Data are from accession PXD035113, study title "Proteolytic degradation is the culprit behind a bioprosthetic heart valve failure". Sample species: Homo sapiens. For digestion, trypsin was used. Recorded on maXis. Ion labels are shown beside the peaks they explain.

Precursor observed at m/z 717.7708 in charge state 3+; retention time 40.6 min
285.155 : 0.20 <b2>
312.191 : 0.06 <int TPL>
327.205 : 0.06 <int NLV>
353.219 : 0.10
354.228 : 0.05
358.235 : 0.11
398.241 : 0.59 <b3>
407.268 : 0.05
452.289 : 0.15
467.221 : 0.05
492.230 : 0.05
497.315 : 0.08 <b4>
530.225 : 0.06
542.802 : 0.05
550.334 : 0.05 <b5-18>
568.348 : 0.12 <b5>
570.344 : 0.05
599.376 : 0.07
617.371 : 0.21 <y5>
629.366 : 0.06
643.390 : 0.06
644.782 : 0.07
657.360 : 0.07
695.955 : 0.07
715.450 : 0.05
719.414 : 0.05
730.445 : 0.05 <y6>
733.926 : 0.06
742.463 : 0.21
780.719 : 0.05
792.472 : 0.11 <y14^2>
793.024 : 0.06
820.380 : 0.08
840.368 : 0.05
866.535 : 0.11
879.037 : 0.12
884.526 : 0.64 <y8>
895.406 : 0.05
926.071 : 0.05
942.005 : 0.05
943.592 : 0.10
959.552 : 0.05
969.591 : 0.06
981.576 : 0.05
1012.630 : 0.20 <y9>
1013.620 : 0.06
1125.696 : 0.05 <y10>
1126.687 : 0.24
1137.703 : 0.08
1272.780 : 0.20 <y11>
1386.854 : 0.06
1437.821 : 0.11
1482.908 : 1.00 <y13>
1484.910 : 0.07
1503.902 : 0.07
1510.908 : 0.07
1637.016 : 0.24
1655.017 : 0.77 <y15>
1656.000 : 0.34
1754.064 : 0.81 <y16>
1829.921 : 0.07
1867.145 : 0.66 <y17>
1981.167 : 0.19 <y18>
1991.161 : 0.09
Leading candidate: (cam)-LNLVATPLFLKPGIPYPIK, probability 80%; alternatively something else, probability 20%
Precursor neutral mass: 2150.291 Da